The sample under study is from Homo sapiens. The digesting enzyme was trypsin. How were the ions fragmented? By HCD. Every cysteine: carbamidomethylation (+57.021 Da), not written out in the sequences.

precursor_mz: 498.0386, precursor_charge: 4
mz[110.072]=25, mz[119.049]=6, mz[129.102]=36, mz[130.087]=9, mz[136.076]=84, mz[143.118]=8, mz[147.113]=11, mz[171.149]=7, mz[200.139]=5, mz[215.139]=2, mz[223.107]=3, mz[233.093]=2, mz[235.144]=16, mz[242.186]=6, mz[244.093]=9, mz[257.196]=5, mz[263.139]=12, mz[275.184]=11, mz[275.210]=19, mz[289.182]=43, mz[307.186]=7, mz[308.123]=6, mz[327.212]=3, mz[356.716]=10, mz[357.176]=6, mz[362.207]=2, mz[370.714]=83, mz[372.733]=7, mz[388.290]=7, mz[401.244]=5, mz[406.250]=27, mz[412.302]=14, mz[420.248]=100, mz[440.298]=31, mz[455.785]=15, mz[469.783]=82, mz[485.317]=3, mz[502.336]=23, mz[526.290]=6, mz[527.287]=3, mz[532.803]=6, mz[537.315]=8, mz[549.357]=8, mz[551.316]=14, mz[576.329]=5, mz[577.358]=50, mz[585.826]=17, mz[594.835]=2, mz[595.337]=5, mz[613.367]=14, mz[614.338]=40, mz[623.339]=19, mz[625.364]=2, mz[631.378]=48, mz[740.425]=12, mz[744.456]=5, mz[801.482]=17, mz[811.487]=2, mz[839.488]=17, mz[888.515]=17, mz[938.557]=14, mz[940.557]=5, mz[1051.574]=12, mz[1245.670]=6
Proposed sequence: RLGLHYVVYSGLENIKK
Assignment confidence: 99%
Modifications: none; Bonds covered: 14 of 16; From protein: NmrA-like family domain-containing protein 1 (NMRAL1, Q9HBL8); Species: Homo sapiens
Fragment matches:
mz[110.072]=25 Imm-H, mz[119.049]=6 ?, mz[129.102]=36 y1-18, mz[130.087]=9 y1-17, mz[136.076]=84 Imm-Y, mz[143.118]=8 ?, mz[147.113]=11 y1, mz[171.149]=7 ?, mz[200.139]=5 ?, mz[215.139]=2 ?, mz[223.107]=3 ?, mz[233.093]=2 ?, mz[235.144]=16 internal-YV-28, mz[242.186]=6 internal-IK, mz[244.093]=9 internal-EN, mz[257.196]=5 y2-18, mz[263.139]=12 internal-YV, mz[275.184]=11 ?, mz[275.210]=19 y2, mz[289.182]=43 b5^2+, mz[307.186]=7 y5-18^2+, mz[308.123]=6 internal-YSG, mz[327.212]=3 b3, mz[356.716]=10 ?, mz[357.176]=6 internal-LEN, mz[362.207]=2 internal-YVV, mz[370.714]=83 b6^2+, mz[372.733]=7 y6^2+, mz[388.290]=7 y3, mz[401.244]=5 y7^2+, mz[406.250]=27 ?, mz[412.302]=14 a4, mz[420.248]=100 b7^2+, mz[440.298]=31 b4, mz[455.785]=15 ?, mz[469.783]=82 b8^2+, mz[485.317]=3 ?, mz[502.336]=23 y4, mz[526.290]=6 y9^2+, mz[527.287]=3 ?, mz[532.803]=6 ?, mz[537.315]=8 ?, mz[549.357]=8 ?, mz[551.316]=14 b9^2+, mz[576.329]=5 ?, mz[577.358]=50 b5, mz[585.826]=17 b10-18^2+, mz[594.835]=2 b10^2+, mz[595.337]=5 ?, mz[613.367]=14 y5-18, mz[614.338]=40 b11-18^2+, mz[623.339]=19 b11^2+, mz[625.364]=2 y11^2+, mz[631.378]=48 y5, mz[740.425]=12 b6, mz[744.456]=5 y6, mz[801.482]=17 y7, mz[811.487]=2 ?, mz[839.488]=17 b7, mz[888.515]=17 y8, mz[938.557]=14 b8, mz[940.557]=5 ?, mz[1051.574]=12 y9, mz[1245.670]=6 b11